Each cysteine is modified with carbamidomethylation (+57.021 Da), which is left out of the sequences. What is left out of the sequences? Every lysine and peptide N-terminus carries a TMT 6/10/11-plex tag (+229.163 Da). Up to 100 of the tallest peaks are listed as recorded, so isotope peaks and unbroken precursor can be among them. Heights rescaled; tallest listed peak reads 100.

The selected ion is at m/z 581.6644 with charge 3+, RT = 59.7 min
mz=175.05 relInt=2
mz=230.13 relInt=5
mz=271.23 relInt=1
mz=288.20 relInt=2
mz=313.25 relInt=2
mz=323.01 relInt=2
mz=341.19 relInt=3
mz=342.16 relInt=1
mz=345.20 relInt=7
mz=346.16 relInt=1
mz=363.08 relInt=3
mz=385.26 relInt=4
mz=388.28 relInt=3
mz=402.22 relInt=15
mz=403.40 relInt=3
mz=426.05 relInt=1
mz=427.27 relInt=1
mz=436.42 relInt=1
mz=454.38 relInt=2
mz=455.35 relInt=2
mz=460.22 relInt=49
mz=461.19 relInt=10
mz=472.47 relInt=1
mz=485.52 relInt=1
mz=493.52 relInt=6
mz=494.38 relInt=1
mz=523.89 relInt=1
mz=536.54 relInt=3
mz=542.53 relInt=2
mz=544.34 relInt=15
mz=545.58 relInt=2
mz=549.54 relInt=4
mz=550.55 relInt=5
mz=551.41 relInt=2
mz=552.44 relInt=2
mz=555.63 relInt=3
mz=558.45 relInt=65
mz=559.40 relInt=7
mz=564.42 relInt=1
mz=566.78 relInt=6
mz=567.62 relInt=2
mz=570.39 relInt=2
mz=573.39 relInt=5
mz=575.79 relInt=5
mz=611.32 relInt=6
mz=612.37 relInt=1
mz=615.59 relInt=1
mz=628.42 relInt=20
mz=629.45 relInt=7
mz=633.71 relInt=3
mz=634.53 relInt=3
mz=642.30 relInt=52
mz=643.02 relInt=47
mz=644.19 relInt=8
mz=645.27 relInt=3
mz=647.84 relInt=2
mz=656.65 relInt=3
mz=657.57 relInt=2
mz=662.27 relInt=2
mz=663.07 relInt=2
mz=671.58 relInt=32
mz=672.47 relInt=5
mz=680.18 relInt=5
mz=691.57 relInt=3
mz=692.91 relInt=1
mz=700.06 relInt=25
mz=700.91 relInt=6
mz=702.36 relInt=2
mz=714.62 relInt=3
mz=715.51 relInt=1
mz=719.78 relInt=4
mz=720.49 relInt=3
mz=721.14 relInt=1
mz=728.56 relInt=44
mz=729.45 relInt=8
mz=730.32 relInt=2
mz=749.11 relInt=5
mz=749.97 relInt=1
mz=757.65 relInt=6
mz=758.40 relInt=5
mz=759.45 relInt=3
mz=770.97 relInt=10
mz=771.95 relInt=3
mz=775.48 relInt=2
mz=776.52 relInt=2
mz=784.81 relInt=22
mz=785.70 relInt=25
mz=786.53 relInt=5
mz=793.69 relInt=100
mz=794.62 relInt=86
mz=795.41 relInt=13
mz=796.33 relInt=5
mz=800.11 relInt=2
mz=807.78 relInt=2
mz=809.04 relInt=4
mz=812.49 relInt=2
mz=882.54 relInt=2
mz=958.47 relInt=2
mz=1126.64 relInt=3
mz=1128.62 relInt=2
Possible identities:
1. DDLANKPENIR: 0.99
Modified residues: only the fixed ones; Chemical formula: C69[13C]8H129N19[15N]2O24; Calculated mass: 1741.9728 Da; Mass error: -0.8 ppm; Share of listed intensity explained: 43%; Organism: Synechococcus elongatus; Measured neutral mass: 1741.971 Da; Order not shown by the fragments: P7-E8
Annotation:
b1 345.20
y3 402.22
y3 isotope 403.40
b2 460.22
b2 isotope 461.19
y6++ 493.52
y7++ 550.55
b6++ 558.45
b3 573.39
y5-NH3 611.32
y5-NH3 isotope 612.37
y5 628.42
y5 isotope 629.45
y9++ 642.30
b8++ 671.58
y10++ 700.06
b9++ 728.56
b10++ 784.81

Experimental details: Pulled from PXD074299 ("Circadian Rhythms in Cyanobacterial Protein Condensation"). The sample comes from Synechococcus elongatus PCC 7942 = FACHB-805. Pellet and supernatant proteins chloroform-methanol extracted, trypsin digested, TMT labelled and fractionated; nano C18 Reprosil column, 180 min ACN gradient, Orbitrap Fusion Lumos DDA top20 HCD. Cleaved with trypsin. Note that the data were acquired on Orbitrap Fusion Lumos with CID fragmentation. MS2 resolution: low (0.5 m/z tolerance).